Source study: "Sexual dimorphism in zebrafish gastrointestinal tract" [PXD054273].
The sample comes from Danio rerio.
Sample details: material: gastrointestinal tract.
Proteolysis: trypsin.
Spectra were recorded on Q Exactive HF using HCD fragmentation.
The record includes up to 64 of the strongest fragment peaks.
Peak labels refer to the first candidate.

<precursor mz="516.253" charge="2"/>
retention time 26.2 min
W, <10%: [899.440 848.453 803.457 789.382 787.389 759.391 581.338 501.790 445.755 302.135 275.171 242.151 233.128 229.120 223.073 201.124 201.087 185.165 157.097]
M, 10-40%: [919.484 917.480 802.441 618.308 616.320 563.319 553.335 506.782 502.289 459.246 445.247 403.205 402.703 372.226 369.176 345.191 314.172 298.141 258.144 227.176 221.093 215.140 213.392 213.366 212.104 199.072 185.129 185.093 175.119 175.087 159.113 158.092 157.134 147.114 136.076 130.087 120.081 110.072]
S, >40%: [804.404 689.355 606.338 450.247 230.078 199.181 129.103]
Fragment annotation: 689.355 = y6, 230.078 = b2, 129.103 = y1-H2O, 618.308 = y5, 147.114 = y1, 802.441 = y7, 130.087 = y1-NH3, 258.144 = y2-NH3, 275.171 = y2, 899.440 = y8-NH3
Best hit: DNLADDLQK
Estimated confidence: 99%
Other possibilities: none close
Formula: C42H70N12O18
Calculated mass: 1030.4931 Da
Bonds covered: 5 of 8
From protein: Desmin b (desmb, Q05AI8)
Protein positions: 183-191
Order not fixed by the main ion series: D1-N2, D5-L7